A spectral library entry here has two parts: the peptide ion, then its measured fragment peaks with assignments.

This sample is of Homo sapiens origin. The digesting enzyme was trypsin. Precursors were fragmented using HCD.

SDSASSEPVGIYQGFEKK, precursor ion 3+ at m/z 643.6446
> 101.071 125 (Imm-Q)
> 102.055 88 (Imm-E)
> 110.071 99
> 120.081 147 (Imm-F)
> 129.102 999 (y1-H2O)
> 130.086 84 (y1-NH3)
> 131.081 74
> 136.075 267 (Imm-Y)
> 147.113 256 (y1)
> 157.061 278
> 159.077 126
> 175.071 152 (a2)
> 175.119 543
> 197.128 102
> 201.124 266
> 203.066 404 (b2)
> 209.856 515
> 229.118 106
> 242.150 70
> 256.090 77
> 256.129 99
> 272.087 116 (b3-H2O)
> 288.201 122
> 290.099 145 (b3)
> 302.353 81
> 302.388 70
> 315.129 112
> 343.126 104 (b4-H2O)
> 399.220 79
> 559.285 79
> 568.278 112
> 570.278 78
> 571.311 89
> 576.785 111
> 608.334 98 (y5)
> 625.368 369
> 625.811 94
> 626.331 99
> 627.350 241
> 633.352 571 (y11++)
> 634.331 451
> 637.000 75
> 637.327 137
> 638.313 235
> 645.369 91
> 669.331 75
> 689.353 124 (y12-NH3++)
> 717.373 78
> 731.405 77
> 736.399 100 (y6)
> 741.386 134 (y13++)
> 755.377 90
> 782.398 83
> 784.902 374 (y14++)
> 785.408 477 (y14++ isotope)
> 787.365 252
> 820.406 86
> 863.935 127 (y16++)
> 888.431 107
> 899.463 85 (y7)
> 900.450 89
> 1069.566 102 (y9)
> 1265.694 142 (y11)
> 1285.327 72
Confidence in the match: 99%

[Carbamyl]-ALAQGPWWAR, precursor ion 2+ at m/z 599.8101
> 84.045 50 (Imm-Q-NH3)
> 84.081 270
> 86.097 999 (Imm-L/I)
> 87.056 29 (a1)
> 101.071 63 (Imm-Q)
> 110.072 62
> 115.050 156 (b1)
> 120.080 158
> 129.102 317
> 130.086 39
> 147.113 30
> 155.080 24 (GP internal)
> 157.122 28
> 157.133 174 (LA-CO internal)
> 158.093 27 (y1-NH3)
> 159.091 46 (Imm-W)
> 170.333 24
> 175.118 164 (y1)
> 183.076 45
> 183.148 27
> 185.128 173 (LA internal)
> 189.464 25
> 194.506 25
> 200.102 39 (AQ internal)
> 200.138 152 (a2)
> 228.133 663 (b2)
> 245.155 27
> 246.155 120 (y2)
> 284.138 32 (PW internal)
> 299.171 102 (b3)
> 341.161 32 (GPW internal)
> 432.234 56 (y3)
> 441.722 31
> 469.218 30 (QGPW internal)
> 520.646 29
> 532.435 32
> 559.756 30
> 661.469 33
> 715.362 119 (y5)
> 739.407 36
> 772.383 490 (y6)
> 883.406 128
> 884.428 34
> 900.434 212
> 971.480 223 (y8)
Confidence in the match: 99%

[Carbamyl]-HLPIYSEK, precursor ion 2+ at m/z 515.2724
> 72.082 185
> 74.061 63
> 84.045 62 (Imm-E-H2O)
> 84.082 321 (Imm-K-NH3)
> 86.097 968 (Imm-L/I)
> 87.056 46
> 101.071 60
> 102.056 105 (Imm-E)
> 104.054 25
> 110.072 788 (Imm-H)
> 120.081 90
> 129.103 466 (y1-H2O)
> 130.087 268 (y1-NH3)
> 136.076 291 (Imm-Y)
> 138.067 46
> 147.113 347 (y1)
> 153.077 578 (a1)
> 157.134 25
> 159.092 77
> 164.046 79
> 173.129 695
> 175.119 142
> 178.135 26
> 181.072 999 (b1)
> 183.150 210 (LP-CO internal)
> 185.129 24
> 199.181 58
> 201.124 185
> 211.144 244 (LP internal)
> 223.156 438
> 240.135 62
> 246.182 48
> 249.135 405
> 249.160 53
> 251.151 366
> 258.145 133 (y2-H2O)
> 266.162 55 (a2)
> 270.182 27
> 272.161 58
> 273.135 50
> 276.156 59 (y2)
> 277.130 121
> 294.156 251 (b2)
> 301.130 43
> 316.203 44
> 345.178 45 (y3-H2O)
> 346.185 69
> 362.134 48 (YSE-H2O internal)
> 363.188 256 (y3)
> 374.213 94
> 380.145 46 (YSE internal)
> 443.228 45
> 461.240 47 (PIYS internal)
> 487.271 55
> 507.263 24
> 508.239 47 (y4-H2O)
> 526.251 286 (y4)
> 590.282 26 (PIYSE internal)
> 618.372 26
> 639.338 75 (y5)
> 718.379 47 (y6-H2O)
> 736.387 470 (y6)
> 831.495 106
> 849.465 61 (y7)
Confidence in the match: 99%